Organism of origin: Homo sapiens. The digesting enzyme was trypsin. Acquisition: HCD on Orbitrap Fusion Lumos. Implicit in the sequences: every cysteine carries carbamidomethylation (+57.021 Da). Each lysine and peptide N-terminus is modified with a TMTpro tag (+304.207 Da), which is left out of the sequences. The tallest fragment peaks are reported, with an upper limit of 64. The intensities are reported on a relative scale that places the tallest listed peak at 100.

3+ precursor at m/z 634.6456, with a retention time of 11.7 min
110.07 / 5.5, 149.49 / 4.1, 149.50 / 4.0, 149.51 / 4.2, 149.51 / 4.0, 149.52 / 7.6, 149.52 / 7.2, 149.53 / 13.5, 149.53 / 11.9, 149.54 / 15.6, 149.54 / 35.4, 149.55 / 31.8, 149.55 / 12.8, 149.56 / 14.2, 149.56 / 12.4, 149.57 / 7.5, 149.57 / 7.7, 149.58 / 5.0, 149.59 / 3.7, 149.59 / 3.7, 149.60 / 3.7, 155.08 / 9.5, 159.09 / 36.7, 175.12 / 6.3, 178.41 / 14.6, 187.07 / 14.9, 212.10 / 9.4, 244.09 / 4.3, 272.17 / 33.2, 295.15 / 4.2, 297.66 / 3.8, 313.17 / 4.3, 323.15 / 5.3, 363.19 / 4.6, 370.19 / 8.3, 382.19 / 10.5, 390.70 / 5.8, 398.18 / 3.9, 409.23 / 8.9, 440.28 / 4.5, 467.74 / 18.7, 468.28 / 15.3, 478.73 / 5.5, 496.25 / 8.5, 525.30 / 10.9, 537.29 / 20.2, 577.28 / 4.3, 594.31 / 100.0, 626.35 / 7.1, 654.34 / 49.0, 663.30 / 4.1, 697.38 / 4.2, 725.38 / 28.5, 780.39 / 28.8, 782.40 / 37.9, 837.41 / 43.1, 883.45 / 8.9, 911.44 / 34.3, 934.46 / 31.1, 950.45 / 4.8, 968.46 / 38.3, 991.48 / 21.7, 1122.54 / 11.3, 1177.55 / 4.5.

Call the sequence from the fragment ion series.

For the precursor at m/z 634.6456 in charge state 3+, the neutral mass is 1900.915 Da.

y ladder as read from the C-terminus, with water plus a proton (19.018) as the base:
y1 175.12: +156.10 = R
y2 272.17: +97.05 = P
y3 409.23: +137.06 = H
y(n) 537.29: +128.06 = a gap consistent with Q, or A + G
y(n) 594.31: +57.02 = G
y(n) 780.39: +186.08 = W
y(n) 837.41: +57.02 = G
y(n) 934.46: +97.05 = P
y(n) 991.48: +57.02 = G
y(n) 1177.55: +186.07 = a gap consistent with W, or A + D, or E + G
From the final y ion to the whole peptide (MH+): 724.37 = an unread stretch

b-ion ladder, read starting at the N-terminus, from a single proton (1.007):
b1 468.28: +467.27 = Y with the terminal +304.21
b2 525.30: +57.02 = G
b3 654.34: +129.04 = E
b4 725.38: +71.04 = A
b5 782.40: +57.02 = G
b6 911.44: +129.04 = E
b7 968.46: +57.02 = G
b9 1122.54: +154.08 = a gap consistent with G + P

Sequence with mass gaps: YGEAGEGPGWG(128.06 Da)HPR.

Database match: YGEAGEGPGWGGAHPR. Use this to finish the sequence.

GA weighs 128.059, for the gap of 128.06.
The whole peptide comes to 1900.914 Da, against 1900.915 measured.

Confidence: 99%
Interpreted peaks:
H immonium: 110.07
internal GP: 155.08
W immonium: 159.09
y1: 175.12
internal GE: 187.07
internal GPG: 212.10
internal GEG: 244.09
y2: 272.17
y6²⁺: 297.66
internal GGAH: 323.15
y7-NH3²⁺: 382.19
y7²⁺: 390.70
internal GPGW: 398.18
y3: 409.23
a1: 440.28
y9²⁺: 467.74
b1: 468.28
y10²⁺: 496.25
b2: 525.30
y5: 537.29
y6-NH3: 577.28
y6: 594.31
a3: 626.35
b3: 654.34
a4: 697.38
b4: 725.38
y7: 780.39
b5: 782.40
y8: 837.41
a6: 883.45
b6: 911.44
y9: 934.46
b7-H2O: 950.45
b7: 968.46
y10: 991.48
b9: 1122.54
y12: 1177.55